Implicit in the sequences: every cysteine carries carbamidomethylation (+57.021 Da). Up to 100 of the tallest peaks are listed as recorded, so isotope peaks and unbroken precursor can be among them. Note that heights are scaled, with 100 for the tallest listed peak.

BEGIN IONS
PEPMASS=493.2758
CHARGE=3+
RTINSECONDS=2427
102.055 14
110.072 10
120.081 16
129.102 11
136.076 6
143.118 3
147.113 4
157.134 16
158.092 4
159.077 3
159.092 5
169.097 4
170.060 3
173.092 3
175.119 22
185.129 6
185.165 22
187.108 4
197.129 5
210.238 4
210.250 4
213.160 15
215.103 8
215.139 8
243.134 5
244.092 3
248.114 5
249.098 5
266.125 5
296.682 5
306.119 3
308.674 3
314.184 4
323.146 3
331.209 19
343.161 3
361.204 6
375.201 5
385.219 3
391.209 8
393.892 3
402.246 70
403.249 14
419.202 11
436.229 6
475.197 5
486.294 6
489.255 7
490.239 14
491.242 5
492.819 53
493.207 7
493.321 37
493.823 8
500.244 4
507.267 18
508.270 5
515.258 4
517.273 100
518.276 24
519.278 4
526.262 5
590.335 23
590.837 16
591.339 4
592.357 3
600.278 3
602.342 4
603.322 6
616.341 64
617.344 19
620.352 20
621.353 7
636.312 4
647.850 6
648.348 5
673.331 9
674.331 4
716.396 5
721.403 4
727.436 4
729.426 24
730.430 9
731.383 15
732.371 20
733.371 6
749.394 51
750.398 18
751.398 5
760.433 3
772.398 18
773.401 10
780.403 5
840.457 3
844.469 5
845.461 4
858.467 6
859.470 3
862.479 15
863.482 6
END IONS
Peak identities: 175.119: y1 +R; 331.209: y3 +GV; 402.246: y4 +A; 517.273: y5 +D; 616.341: y6 +V; 308.674: y6^2; 729.426: y7 +I; 858.467: y8 +E; 266.125: b2 +QH; 323.146: b3 +G; 436.229: b4 +I; 507.267: b5 +A; 620.352: b6 +L; 749.394: b7 +E; 375.201: b7^2; 862.479: b8 +I; 158.092: y1-NH3; 314.184: y3-NH3; 385.219: y4-NH3; 500.244: y5-NH3; 840.457: y8-H2O; 248.114: b2-H2O; 249.098: b2-NH3; 306.119: b3-NH3; 419.202: b4-NH3; 489.255: b5-H2O; 490.239: b5-NH3; 602.342: b6-H2O; 603.322: b6-NH3; 731.383: b7-H2O; 732.371: b7-NH3; 844.469: b8-H2O; 592.357: a6; 721.403: a7; 157.134: internal IA-CO; 185.129: internal IA; 185.165: internal IV-CO; 187.108: internal VD-CO; 213.160: internal IV; 215.103: internal VD; 215.139: internal LE-CO; 243.134: internal LE; 244.092: internal DAG; 343.161: internal VDAG; 102.055: imm(E); 110.072: imm(H); 403.249: y4 M+1; 491.242: b5-NH3 M+1; 508.270: b5 M+1; 518.276: y5 M+1; 519.278: y5 M+2; 617.344: y6 M+1; 621.353: b6 M+1; 730.430: y7 M+1; 733.371: b7-NH3 M+1; 750.398: b7 M+1; 751.398: b7 M+2; 859.470: y8 M+1; 863.482: b8 M+1
Suggested sequence: QHGIALEIVDAGVR
Assignment confidence: 0.99
Mods: none; Formula: C64H108N20O20; Theoretical neutral mass: 1476.8049 Da; Bond coverage: 11 of 13; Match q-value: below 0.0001; Order not shown by the fragments: Q1-H2, G12-V13

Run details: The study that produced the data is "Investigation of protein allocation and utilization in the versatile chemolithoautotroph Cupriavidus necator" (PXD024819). The sample originates from Cupriavidus necator H16. Conditions of this sample: strain: H16 (DSM 428); genome: GCA_000009285.2; material: whole cells; setting: chemostat steady state; medium: minimal medium, ammonium limitation (fructose carbon source); dilution rate: 0.20 per hour. Enzymatic digestion was performed using trypsin. Fragmentation by HCD; spectra measured on Q Exactive HF.